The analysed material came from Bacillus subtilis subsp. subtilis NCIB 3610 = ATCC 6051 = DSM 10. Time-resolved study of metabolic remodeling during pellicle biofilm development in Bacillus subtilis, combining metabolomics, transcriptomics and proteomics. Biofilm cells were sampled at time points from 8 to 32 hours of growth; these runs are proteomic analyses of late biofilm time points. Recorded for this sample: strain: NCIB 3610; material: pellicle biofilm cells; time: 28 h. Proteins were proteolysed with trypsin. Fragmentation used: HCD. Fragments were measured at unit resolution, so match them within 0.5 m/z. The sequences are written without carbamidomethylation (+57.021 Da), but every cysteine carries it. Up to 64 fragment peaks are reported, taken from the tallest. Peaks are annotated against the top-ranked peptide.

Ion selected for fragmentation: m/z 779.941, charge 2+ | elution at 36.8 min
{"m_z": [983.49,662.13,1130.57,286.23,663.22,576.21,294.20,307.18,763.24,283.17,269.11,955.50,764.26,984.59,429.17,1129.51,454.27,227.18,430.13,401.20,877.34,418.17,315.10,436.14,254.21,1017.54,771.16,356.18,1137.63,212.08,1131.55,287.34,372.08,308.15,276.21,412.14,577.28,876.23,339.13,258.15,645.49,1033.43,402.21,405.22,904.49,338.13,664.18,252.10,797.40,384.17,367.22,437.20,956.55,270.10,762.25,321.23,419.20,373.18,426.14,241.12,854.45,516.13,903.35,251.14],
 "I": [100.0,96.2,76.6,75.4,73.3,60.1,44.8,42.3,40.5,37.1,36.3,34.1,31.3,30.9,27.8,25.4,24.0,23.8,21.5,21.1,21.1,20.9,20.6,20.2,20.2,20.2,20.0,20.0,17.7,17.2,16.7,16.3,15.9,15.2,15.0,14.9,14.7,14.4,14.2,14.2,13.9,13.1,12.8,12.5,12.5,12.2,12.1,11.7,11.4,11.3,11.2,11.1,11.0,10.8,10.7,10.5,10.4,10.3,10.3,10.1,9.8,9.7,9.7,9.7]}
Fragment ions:
294.20  y2
576.21  y5
762.25  y7
227.18  b2
454.27  b4
797.40  b7
854.45  b8
983.49  b9
1137.63  b11
405.22  y3-NH3
771.16  prec-H2O^2+
577.28  y5 isotope
984.59  b9 isotope
Leading candidate: IIARPFVGEPGQFK
Confidence: 99%